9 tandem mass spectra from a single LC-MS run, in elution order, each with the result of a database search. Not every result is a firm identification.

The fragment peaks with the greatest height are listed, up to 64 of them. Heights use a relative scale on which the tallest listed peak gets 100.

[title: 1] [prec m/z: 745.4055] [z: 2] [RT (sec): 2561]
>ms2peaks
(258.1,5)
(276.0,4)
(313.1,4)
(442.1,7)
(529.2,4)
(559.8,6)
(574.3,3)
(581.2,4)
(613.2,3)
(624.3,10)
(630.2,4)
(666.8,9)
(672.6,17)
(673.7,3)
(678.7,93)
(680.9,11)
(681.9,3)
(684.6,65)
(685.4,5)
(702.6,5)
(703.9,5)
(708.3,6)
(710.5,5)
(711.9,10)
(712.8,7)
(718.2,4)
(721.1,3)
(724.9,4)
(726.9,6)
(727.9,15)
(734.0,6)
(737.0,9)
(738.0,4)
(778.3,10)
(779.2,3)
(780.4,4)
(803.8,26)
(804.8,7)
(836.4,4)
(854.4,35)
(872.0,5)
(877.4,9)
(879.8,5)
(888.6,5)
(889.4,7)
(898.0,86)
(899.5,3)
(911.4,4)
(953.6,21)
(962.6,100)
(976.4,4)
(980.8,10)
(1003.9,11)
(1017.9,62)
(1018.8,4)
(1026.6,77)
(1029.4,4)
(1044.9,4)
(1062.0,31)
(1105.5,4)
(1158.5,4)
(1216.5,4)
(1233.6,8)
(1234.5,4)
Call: KQQEVVGFLEANK (prob. 0.90)
Annotated peaks:
ion	m/z
y(5)	574.3
y(7)	778.3
y(8)	877.4
y(9)	976.4
y(10)	1105.5
y(11)	1233.6
b(5)	613.2
b(9)	1029.4
b(10)	1158.5
y(11)-NH3	1216.5
b(8)-NH3	899.5
y(7) iso1	779.2
y(11) iso1	1234.5

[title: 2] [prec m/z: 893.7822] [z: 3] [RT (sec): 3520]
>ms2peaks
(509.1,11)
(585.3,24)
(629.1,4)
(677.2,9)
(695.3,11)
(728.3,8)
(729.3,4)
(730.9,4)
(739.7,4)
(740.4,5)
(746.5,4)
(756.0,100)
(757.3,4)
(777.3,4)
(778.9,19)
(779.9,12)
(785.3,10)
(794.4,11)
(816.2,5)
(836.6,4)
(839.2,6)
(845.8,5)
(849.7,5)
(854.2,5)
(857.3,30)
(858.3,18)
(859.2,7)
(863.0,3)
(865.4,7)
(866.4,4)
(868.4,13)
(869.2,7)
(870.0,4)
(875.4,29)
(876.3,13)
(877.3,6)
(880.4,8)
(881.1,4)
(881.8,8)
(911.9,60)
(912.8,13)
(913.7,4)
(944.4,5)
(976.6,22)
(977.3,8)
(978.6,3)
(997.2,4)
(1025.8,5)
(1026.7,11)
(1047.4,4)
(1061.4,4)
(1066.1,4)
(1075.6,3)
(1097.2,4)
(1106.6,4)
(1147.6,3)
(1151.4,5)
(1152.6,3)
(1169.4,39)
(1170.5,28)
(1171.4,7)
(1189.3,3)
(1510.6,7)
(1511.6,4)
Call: [+42.0106]-TEKEVVESPQPPFPGETPQSGLQR (prob. 0.90)
Annotated peaks:
ion	m/z
y(7)	785.3
y(17)++	911.9
y(18)++	976.6
y(19)++	1025.8
y(20)++	1075.6
b(5)	629.1
b(6)	728.3
b(7)	857.3
b(8)	944.4
b(7)-H2O	839.2
b(10)++ or y(11)++	585.3
y(14)++ or b(13)++	756.0
y(16)++ or y(8)-H2O	868.4
y(11) or b(10)	1169.4
b(6) iso1	729.3
b(7) iso1	858.3

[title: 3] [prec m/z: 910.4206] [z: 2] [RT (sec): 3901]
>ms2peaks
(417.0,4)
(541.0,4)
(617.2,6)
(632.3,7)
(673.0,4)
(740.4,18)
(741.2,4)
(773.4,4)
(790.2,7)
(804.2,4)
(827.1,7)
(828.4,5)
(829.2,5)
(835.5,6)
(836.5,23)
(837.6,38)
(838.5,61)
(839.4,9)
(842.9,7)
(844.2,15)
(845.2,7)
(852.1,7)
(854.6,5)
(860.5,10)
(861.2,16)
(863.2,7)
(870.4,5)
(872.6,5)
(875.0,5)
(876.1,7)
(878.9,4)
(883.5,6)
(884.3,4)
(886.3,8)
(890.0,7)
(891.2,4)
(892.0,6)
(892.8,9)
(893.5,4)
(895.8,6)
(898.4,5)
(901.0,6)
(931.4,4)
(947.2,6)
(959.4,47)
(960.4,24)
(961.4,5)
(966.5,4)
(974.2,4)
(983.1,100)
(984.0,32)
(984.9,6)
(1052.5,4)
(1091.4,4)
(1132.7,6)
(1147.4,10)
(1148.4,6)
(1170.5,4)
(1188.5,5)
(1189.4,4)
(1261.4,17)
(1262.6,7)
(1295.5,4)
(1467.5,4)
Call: DENSINGMPNMTVELR (prob. 0.90)
Annotated peaks:
ion	m/z
y(3)	417.0
y(5)	617.2
y(8)	959.4
y(10)	1147.4
y(11)	1261.4
b(6)	673.0
b(8)	861.2
b(5)-H2O	541.0
b(8)-NH3 or y(7)-H2O	844.2
y(8) iso1	960.4
y(10) iso1	1148.4
y(11) iso1	1262.6

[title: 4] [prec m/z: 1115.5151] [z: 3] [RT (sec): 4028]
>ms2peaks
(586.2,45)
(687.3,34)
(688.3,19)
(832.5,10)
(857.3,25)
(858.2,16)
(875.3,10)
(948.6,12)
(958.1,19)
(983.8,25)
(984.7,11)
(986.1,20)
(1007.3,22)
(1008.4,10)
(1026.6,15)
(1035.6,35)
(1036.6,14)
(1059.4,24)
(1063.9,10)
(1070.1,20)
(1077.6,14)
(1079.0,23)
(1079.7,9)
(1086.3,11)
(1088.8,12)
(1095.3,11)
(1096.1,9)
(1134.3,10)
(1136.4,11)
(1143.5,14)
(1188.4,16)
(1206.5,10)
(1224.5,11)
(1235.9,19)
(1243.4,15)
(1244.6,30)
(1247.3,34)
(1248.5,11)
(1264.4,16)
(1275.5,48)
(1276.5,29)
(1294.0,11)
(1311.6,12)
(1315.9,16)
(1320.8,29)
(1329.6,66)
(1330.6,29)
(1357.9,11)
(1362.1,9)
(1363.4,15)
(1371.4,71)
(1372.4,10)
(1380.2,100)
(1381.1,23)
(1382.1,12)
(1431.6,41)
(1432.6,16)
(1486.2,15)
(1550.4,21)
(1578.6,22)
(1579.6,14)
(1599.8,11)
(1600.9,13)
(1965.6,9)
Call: [+42.0106]-MEAAHSKSTEEC[+57.0215]LSYFGVSETTGLTPDQVK (prob. 0.98)
Annotated peaks:
ion	m/z
y(5)	586.2
y(6)	687.3
y(8)	857.3
y(10)	1059.4
y(11)	1188.4
y(12)	1275.5
y(14)	1431.6
y(15)	1578.6
b(11)	1243.4
b(17)++	986.1
b(18)++	1035.6
b(19)++	1079.0
b(20)++	1143.5
b(22)++	1244.6
b(24)++	1329.6
b(25)++	1380.2
b(28)++	1550.4
b(29)++	1599.8
b(20)-H2O++	1134.3
b(22)-NH3++ or b(22)-H2O++	1235.9
b(23)-NH3++ or b(23)-H2O++	1264.4
b(25)-H2O++ or b(25)-NH3++	1371.4
y(27)++ or b(27)++	1486.2
y(6) iso1	688.3
y(8) iso1	858.2
y(12) iso1	1276.5
y(14) iso1	1432.6
y(15) iso1	1579.6

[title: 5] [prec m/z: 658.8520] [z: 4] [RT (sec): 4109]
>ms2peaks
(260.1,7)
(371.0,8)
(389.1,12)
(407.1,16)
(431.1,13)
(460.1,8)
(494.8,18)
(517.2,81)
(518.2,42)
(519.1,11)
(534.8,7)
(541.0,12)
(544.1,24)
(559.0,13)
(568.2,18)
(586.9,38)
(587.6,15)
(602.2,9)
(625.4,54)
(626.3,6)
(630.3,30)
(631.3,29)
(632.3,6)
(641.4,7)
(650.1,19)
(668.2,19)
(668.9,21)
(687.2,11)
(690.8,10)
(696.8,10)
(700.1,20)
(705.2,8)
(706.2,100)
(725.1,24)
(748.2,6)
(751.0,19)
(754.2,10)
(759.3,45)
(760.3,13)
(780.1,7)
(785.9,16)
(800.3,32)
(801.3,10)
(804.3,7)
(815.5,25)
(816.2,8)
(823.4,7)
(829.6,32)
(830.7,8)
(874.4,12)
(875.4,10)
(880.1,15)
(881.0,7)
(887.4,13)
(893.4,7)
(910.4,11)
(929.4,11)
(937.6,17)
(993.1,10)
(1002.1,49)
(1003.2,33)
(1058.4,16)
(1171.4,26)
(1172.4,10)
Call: VFHILDKDKSGFIEEDELGSILK (prob. 0.99)
Annotated peaks:
ion	m/z
y(2)	260.1
y(4)	460.1
y(5)	517.2
y(6)	630.3
y(7)	759.3
y(8)	874.4
y(12)++	696.8
b(13)++	751.0
b(14)++	815.5
b(14)+++	544.1
b(15)++	880.1
b(15)+++	586.9
b(16)++	937.6
b(16)+++	625.4
b(17)++	1002.1
b(18)++	1058.4
b(18)+++	706.2
b(20)+++	754.2
b(22)+++	829.6
y(7) iso1	760.3

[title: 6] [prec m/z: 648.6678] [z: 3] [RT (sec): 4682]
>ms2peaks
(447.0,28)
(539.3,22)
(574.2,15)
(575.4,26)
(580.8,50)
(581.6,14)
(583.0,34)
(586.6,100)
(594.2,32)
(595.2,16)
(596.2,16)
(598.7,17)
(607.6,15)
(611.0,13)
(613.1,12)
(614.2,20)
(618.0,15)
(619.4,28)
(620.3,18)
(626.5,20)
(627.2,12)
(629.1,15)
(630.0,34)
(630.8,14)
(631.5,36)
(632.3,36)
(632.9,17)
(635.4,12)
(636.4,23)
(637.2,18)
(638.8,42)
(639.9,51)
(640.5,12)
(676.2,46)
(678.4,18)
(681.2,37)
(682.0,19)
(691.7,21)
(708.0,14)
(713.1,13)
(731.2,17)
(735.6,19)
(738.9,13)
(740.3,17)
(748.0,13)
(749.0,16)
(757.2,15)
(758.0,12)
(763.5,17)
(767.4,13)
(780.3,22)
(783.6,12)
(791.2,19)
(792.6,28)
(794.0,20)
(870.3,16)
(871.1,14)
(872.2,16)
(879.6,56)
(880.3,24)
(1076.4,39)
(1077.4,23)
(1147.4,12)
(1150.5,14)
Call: SVPFPDPPLAEISFSNAR (prob. 0.90)
Annotated peaks:
ion	m/z
y(4)	447.0
y(5)	594.2
y(6)	681.2
y(14)++	757.2
y(16)++	879.6
b(7)	740.3
b(11)	1150.5
b(13)++	676.2
y(5) iso1	595.2
y(6) iso1	682.0

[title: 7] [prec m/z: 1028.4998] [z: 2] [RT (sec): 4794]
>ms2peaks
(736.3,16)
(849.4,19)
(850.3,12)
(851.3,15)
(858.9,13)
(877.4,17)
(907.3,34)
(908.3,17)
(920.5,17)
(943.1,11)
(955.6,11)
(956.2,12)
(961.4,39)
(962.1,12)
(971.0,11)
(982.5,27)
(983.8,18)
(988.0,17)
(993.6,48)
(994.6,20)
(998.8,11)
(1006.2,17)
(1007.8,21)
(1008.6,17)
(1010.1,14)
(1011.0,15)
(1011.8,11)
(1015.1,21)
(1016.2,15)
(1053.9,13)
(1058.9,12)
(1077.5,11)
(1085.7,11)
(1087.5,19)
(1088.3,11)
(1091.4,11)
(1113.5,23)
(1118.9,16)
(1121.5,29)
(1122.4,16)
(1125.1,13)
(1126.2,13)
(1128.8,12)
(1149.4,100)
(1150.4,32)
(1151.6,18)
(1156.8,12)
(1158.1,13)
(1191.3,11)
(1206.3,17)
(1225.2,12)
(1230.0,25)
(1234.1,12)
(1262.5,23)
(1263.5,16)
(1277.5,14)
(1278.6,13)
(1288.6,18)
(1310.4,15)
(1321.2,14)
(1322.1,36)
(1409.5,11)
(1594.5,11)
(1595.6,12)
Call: IEFEQFLPM[+15.9949]MQAISNNK (prob. 0.45); else IEFEQFLPMM[+15.9949]QAISNNK (prob. 0.45)
The peaks do not settle the modification site.
Annotated peaks (top candidate):
ion	m/z
y(10)	1149.4
y(11)	1262.5
y(12)	1409.5
b(7)	907.3
b(13)	1594.5
b(7) iso1	908.3
y(10) iso1	1150.4
y(11) iso1	1263.5
b(13) iso1	1595.6

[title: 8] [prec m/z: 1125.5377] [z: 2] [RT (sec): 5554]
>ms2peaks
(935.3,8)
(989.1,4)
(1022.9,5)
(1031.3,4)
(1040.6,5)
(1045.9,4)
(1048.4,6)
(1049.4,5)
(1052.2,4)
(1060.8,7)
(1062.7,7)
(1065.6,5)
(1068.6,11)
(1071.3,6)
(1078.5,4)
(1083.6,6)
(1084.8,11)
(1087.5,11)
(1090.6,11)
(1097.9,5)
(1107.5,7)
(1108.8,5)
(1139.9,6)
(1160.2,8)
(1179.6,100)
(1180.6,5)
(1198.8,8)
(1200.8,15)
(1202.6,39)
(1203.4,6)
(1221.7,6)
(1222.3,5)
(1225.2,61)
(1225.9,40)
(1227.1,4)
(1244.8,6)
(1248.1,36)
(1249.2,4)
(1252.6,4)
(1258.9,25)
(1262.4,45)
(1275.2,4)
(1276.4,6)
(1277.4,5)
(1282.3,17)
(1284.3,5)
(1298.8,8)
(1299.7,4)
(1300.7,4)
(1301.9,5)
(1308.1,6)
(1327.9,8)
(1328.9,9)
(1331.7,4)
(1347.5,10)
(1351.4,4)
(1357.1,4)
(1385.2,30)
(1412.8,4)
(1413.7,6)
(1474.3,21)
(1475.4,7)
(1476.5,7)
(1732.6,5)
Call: ETSSLQEQADILYMLYSMK (prob. 0.90)
Annotated peaks:
ion	m/z
y(7)	935.3
y(8)	1048.4
y(10)	1276.4
y(11)	1347.5
y(14)	1732.6
b(11)	1202.6
y(8)-NH3	1031.3
b(10)-H2O	1071.3
y(8) iso1	1049.4
b(11) iso1	1203.4
y(10) iso1	1277.4

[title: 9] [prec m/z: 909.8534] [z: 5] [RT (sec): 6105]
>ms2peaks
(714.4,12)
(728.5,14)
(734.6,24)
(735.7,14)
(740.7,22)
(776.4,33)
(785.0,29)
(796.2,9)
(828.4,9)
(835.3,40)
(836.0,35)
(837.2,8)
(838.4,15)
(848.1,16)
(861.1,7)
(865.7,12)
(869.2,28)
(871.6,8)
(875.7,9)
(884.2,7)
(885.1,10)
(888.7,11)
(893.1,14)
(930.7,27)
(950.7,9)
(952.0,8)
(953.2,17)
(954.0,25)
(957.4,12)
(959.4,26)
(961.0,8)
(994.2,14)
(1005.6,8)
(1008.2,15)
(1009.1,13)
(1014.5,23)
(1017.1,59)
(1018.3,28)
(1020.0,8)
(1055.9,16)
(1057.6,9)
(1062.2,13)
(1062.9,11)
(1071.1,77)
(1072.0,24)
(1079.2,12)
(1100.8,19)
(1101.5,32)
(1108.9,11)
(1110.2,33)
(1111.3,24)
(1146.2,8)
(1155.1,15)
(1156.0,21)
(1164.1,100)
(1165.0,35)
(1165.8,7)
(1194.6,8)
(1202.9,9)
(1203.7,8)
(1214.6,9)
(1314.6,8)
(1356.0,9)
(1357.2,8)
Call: SVNC[+57.0215]DSQDPTVSHPEFLNLWWDTFTTNVLPLLQHHGLVK (prob. 0.90)
Annotated peaks:
ion	m/z
y(18)++	1017.1
y(19)++	1110.2
b(13)++	714.4
b(17)++	957.4
b(18)++	1014.5
b(19)++	1071.1
b(20)++	1164.1
b(22)++	1314.6

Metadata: The protease here was trypsin. Fragmentation by CID. Fragment m/z values are accurate only to about 0.5.